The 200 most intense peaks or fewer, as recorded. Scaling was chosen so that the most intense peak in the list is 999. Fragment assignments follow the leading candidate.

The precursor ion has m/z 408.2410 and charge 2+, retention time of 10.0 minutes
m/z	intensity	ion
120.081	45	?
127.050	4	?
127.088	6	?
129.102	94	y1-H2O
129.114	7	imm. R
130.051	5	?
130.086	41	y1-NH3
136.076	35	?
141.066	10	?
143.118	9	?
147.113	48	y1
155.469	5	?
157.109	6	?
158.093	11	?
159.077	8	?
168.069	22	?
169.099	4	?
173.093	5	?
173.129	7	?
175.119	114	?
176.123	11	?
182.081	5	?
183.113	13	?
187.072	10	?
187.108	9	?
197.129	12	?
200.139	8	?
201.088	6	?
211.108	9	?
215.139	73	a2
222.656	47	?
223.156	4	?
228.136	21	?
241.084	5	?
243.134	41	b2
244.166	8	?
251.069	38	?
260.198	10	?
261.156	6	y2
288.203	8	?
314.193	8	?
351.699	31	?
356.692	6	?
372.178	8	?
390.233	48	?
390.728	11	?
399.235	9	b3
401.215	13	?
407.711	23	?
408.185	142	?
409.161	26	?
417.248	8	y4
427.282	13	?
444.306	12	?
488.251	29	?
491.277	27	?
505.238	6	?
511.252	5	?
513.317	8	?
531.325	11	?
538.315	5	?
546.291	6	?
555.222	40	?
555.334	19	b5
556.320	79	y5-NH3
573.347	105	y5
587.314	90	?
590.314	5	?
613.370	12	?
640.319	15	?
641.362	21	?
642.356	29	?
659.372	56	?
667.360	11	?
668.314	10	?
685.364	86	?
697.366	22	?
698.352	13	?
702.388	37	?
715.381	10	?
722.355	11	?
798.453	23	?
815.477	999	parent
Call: ELRVGNK, probability 0.50 or LERVGNK, probability 0.40
Precursor neutral mass: 814.467 Da

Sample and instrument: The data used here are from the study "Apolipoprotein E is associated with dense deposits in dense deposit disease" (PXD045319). Sample from Homo sapiens. Sample conditions: material: laser-microdissected glomeruli (FFPE kidney biopsy). Digested with trypsin.